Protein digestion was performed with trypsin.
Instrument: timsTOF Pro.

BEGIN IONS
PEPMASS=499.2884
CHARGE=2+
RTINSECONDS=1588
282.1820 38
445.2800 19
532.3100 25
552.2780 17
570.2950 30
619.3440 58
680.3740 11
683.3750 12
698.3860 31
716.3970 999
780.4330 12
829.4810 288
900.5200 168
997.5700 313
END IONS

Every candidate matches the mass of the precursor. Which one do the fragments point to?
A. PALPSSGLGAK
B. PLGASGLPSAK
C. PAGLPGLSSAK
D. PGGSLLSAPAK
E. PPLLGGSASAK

A
Ion matches (b and y): 8 for A, 2 for B, 3 for C, 3 for D and 2 for E.

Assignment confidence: very high, 99%
Explained peaks: 716.3970 -> y8, 997.5700 -> parent, 829.4810 -> y9, 900.5200 -> y10, 619.3440 -> y7, 282.1820 -> b3, 698.3860 -> y8-H2O, 532.3100 -> y6, 445.2800 -> y5, 780.4330 -> b9